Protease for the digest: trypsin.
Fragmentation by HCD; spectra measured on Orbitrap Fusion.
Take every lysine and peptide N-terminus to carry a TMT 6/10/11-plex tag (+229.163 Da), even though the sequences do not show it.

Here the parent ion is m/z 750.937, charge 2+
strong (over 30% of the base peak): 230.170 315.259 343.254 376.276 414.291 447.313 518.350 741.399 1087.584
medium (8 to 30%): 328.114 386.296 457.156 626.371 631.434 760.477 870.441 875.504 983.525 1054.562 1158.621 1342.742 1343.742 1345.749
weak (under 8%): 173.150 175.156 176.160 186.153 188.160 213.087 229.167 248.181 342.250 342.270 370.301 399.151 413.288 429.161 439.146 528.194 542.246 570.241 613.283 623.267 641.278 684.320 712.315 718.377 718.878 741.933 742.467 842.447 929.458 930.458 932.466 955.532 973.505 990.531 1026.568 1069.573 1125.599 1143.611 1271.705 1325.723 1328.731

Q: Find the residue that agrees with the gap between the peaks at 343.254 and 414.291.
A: Observed 71.037, residue mass 71.037, matched to alanine (A).

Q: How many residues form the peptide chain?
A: Residue count: 10.

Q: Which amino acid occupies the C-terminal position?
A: Lysine (K).

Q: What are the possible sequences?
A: {"LAPDDELAAK": "secure"}

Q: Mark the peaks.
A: y1 = 376.276, y2 = 447.313, y3 = 518.350, y4 = 631.434, y5 = 760.477, y6 = 875.504, y7 = 990.531, y8 = 1087.584, y9 = 1158.621, b1 = 343.254, b2 = 414.291, b4 = 626.371, b5 = 741.399, b6 = 870.441, b7 = 983.525, b8 = 1054.562, b9 = 1125.599, y5-H2O = 742.467, y7-NH3 = 973.505, y8-H2O = 1069.573, a1 = 315.259, a2 = 386.296, a6 = 842.447, a7 = 955.532, a8 = 1026.568, precursor-H2O²⁺ = 741.933, PD internal = 213.087, PDD internal = 328.114, APDD internal = 399.151, PDDE internal = 457.156, PDDEL internal = 570.241, PDDELA internal = 641.278, tag ion = 230.170

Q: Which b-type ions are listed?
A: b1, b2, b4, b5, b6, b7, b8 and b9.

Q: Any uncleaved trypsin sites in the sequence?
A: None.